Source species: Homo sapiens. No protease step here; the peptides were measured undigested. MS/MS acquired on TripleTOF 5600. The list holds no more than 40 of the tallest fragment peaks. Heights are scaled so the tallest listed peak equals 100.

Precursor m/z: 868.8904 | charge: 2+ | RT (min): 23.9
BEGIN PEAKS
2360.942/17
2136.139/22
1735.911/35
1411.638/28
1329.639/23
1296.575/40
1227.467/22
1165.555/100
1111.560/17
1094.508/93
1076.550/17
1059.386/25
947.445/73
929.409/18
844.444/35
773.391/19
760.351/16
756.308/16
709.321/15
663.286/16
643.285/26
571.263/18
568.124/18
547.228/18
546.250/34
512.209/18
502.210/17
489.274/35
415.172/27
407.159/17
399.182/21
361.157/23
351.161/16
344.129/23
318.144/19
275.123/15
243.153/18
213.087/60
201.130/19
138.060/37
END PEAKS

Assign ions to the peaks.
546.25 y4 | 773.39 y6 +NI | 844.44 y7 +A | 947.45 y8 +C | 1094.51 y9 +F | 1165.56 y10 +A | 1296.58 y11 +M | 1411.64 y12 +D | 643.29 b6 | 929.41 y8-H2O | 1329.64 b12-H2O | 201.13 a2 | 213.09 int(DP) | 344.13 int(PDM) | 415.17 int(PDMA)

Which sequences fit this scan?
LDPDMAFCANIRQQD
Reliability: confident
Other candidates: -